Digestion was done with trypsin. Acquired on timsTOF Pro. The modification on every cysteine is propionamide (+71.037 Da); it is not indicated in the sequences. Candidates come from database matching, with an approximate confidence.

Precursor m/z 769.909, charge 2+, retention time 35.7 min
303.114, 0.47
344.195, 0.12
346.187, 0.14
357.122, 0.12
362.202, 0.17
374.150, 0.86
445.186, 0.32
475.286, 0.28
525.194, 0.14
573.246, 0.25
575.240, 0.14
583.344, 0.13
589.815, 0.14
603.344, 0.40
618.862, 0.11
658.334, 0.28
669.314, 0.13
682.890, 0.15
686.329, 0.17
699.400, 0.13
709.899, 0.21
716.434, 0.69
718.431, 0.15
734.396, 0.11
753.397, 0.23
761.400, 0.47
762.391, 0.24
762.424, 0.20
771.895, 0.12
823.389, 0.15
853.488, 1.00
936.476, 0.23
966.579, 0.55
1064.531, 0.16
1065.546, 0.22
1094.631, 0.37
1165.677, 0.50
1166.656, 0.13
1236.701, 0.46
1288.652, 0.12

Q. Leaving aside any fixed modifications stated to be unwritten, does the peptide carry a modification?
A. No modifications to list.

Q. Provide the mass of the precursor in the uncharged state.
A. The value is 1537.803 Da, the product of (m/z − 1.00728) and 2.

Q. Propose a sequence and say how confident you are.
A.
1) CQAAQLHLQLQSK: 0.99

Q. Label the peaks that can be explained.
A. 303.114 is b(2)+, 344.195 is y(3)-H2O+, 357.122 is b(3)-NH3+, 362.202 is y(3)+, 374.150 is b(3)+, 445.186 is b(4)+, 475.286 is y(4)+, 573.246 is b(5)+, 583.344 is y(10)++, 603.344 is y(5)+, 618.862 is y(11)++, 658.334 is a(6)+, 669.314 is b(6)-NH3+, 682.890 is y(12)++, 686.329 is b(6)+, 699.400 is y(6)-NH3+, 716.434 is y(6)+, 761.400 is parent-NH3++, 823.389 is b(7)+, 853.488 is y(7)+, 936.476 is b(8)+, 966.579 is y(8)+, 1064.531 is b(9)+, 1094.631 is y(9)+, 1165.677 is y(10)+, 1236.701 is y(11)+, 1288.652 is b(11)-NH3+

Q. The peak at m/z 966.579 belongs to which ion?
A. The peak at m/z 966.579 is the ion y(8)+, which here means the last 8 residues (LHLQLQSK), charge 1+.